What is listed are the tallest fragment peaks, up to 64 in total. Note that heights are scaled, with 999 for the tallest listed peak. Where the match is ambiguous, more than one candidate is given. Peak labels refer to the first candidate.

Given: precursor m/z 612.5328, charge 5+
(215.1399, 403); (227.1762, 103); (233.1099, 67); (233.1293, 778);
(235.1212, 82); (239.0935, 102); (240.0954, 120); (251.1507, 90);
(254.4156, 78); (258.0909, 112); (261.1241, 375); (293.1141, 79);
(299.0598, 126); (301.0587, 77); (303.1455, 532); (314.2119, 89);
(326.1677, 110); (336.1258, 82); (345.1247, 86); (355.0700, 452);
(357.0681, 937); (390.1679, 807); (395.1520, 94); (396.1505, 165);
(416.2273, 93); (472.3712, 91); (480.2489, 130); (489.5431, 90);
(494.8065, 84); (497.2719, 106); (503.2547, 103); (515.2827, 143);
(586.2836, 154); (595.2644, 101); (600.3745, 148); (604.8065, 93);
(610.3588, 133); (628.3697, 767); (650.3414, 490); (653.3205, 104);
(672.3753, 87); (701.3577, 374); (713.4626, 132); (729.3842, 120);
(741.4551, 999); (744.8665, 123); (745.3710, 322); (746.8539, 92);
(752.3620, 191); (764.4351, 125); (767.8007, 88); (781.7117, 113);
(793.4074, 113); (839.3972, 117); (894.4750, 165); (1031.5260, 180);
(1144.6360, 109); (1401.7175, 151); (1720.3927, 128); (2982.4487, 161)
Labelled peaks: y(2)+ 303.1455, y(3)+ 416.2273, y(5)+ 650.3414, y(7)+ 894.4750, y(8)+ 1031.5260, y(11)+ 1401.7175, y(11)++ 701.3577, y(12)++ 744.8665, b(5)+ 515.2827, b(6)+ 628.3697, b(7)+ 741.4551, b(5)-H2O+ 497.2719, b(6)-H2O+ 610.3588, a(6)+ 600.3745, internal SPC[Carbamidomethyl] 345.1247, internal PYE 390.1679, internal IPYE 503.2547, internal PC[Carbamidomethyl]LHML 752.3620
Shortlist:
#1 KGELSIIPYEITLLSPC[Carbamidomethyl]LHMLPHLHF	0.90
Modified residues: carbamidomethylation on C17
Elemental formula: C143H224N34O36S2
Precursor mass error: +3.0 ppm
Matched intensity: 44%
Protein match: Lysine--tRNA ligase (KARS1, Q15046)
Location: 193-218

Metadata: The biological material was derived from Homo sapiens. Experimental condition: material: cultured colon cancer cells; method: Q Exactive LC-MS/MS. The spectra were recorded with HCD fragmentation.